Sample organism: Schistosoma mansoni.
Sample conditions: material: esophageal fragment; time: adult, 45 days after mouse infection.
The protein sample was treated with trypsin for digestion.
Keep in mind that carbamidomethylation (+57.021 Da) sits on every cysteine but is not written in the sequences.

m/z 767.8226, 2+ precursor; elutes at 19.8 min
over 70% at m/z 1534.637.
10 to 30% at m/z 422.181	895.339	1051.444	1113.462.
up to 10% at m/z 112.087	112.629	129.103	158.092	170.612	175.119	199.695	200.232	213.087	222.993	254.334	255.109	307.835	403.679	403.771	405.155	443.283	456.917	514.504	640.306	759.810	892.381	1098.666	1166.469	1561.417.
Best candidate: VGPDDRPTCDCSR
Certainty: 0.90
Lower-ranked matches: none
Modified residues: only the fixed ones
Error: +0.4 ppm
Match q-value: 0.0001
Observed mass: 1533.631 Da
Residues whose order the peaks leave open: V1-D4, P7-D10, C11-S12
Peaks accounted for:
175.119,y1+
422.181,y3+
895.339,y7+
1051.444,y8+
1166.469,y9+
640.306,b6+
1113.462,b10+
158.092,y1-NH3+
405.155,y3-NH3+
129.103,a2+
1534.637,parent+
213.087,internal PD
112.087,immonium R-NH3